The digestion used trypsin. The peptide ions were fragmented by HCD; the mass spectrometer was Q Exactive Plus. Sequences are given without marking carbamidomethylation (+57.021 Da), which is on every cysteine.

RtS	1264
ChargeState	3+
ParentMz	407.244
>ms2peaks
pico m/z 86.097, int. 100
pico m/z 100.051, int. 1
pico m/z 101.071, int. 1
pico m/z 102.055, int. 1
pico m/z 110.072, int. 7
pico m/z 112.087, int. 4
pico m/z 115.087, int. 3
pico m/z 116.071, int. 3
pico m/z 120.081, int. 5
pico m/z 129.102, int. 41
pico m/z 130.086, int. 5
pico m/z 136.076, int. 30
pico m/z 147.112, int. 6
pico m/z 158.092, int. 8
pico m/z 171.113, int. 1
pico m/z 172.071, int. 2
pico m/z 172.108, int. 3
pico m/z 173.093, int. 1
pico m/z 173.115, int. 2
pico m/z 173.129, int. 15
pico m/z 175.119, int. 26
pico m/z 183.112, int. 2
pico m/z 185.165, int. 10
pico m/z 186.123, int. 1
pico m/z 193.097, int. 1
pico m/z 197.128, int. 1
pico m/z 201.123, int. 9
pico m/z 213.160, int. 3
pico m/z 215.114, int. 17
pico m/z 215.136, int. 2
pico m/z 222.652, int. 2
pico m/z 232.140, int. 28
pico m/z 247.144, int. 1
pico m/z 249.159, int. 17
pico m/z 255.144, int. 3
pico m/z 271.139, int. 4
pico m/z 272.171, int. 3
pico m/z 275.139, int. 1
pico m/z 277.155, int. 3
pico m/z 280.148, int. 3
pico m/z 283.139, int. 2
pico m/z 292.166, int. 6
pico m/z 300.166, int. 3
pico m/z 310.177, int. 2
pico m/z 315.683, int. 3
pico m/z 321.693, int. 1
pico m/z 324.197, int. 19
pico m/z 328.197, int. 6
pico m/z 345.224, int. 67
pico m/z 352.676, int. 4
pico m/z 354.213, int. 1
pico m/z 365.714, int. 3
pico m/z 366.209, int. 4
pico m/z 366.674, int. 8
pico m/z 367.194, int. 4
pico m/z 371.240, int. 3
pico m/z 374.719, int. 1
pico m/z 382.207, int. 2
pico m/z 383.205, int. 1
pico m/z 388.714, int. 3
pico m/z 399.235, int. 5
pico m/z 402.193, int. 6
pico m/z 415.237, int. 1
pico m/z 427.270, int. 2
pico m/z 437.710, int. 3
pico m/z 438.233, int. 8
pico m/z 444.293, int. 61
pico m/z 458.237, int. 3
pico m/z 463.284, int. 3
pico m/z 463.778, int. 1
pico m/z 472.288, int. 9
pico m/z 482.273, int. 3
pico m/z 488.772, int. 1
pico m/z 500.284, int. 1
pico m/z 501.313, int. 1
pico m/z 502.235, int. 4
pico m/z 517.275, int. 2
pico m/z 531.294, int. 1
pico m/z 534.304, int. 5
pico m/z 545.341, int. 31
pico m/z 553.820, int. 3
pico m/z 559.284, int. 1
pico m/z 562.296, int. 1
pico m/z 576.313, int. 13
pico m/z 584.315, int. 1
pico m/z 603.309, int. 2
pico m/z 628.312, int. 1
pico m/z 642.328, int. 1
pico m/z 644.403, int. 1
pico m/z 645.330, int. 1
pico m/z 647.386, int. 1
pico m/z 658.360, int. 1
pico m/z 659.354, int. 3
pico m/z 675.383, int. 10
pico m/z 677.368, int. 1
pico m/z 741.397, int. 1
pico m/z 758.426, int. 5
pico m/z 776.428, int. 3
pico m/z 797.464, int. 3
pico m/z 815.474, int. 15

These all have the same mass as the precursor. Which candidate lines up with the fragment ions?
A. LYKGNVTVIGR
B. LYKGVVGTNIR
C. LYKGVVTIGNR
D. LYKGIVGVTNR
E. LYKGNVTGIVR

Best fit: A

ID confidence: secure
Annotation:
m/z 86.097: L/I immonium
m/z 112.087: R-NH3 immonium
m/z 136.076: Y immonium
m/z 158.092: y1-NH3
m/z 171.113: internal IG
m/z 172.071: internal GN
m/z 173.115: y3++
m/z 173.129: internal VT-CO
m/z 175.119: y1
m/z 183.112: internal VT-H2O
m/z 185.165: internal VI-CO
m/z 186.123: internal KG
m/z 201.123: internal VT
m/z 213.160: internal VI
m/z 215.114: y2-NH3
m/z 222.652: y4++
m/z 232.140: y2
m/z 249.159: a2
m/z 271.139: internal GNV
m/z 277.155: b2
m/z 280.148: b5-NH3++
m/z 292.166: internal YK
m/z 300.166: internal KGN
m/z 328.197: y3-NH3
m/z 345.224: y3
m/z 388.714: b7++
m/z 399.235: y8-H2O++
m/z 427.270: y4-NH3
m/z 444.293: y4
m/z 463.284: y9-H2O++
m/z 463.778: y9-NH3++
m/z 472.288: y9++
m/z 545.341: y5
m/z 553.820: y10++
m/z 559.284: b5-NH3
m/z 576.313: b5
m/z 644.403: y6
m/z 647.386: a6
m/z 658.360: b6-NH3
m/z 675.383: b6
m/z 758.426: b7-H2O
m/z 776.428: b7
m/z 797.464: y8-H2O
m/z 815.474: y8